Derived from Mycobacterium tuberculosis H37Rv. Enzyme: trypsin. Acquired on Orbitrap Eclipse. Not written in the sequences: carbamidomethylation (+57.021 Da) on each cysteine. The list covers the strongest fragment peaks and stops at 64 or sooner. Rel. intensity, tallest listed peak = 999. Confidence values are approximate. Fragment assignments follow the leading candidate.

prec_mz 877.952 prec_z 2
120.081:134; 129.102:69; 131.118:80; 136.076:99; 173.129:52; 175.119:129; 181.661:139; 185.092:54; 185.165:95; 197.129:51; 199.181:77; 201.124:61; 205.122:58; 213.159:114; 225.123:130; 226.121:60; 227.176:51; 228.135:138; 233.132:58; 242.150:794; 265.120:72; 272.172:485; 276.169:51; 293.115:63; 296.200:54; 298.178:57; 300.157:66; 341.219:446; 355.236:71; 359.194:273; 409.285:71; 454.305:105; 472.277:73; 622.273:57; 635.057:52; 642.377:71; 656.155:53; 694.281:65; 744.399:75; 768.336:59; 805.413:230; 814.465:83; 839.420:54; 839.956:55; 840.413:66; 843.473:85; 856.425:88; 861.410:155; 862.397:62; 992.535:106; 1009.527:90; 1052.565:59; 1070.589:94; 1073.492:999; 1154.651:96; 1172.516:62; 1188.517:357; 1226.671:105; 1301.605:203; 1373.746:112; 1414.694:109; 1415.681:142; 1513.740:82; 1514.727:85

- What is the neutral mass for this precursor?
  Neutral mass: 1753.889 Da; formula: (m/z − 1.00728) × 2.

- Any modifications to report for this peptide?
  None.

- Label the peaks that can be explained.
  175.119 is y1 +R, 861.410 is y6, 1073.492 is y8 +PD, 1188.517 is y9 +D, 1301.605 is y10 +L, 1414.694 is y11 +L, 1513.740 is y12 +V, 242.150 is b2 +LQ, 341.219 is b3 +V, 454.305 is b4 +L, 225.123 is b2-NH3, 185.165 is int. VL-CO, 199.181 is int. LL-CO, 213.159 is int. VL, 227.176 is int. LL, 228.135 is int. QV

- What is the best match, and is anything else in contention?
  LQVLLDPDEWEELR
P(correct): 0.99
Alternatives: nothing close

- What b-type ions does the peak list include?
  b2, b3 and b4.

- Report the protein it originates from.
  Putative antitoxin VapB13 (vapB13, P9WJ51), residues 5 to 18.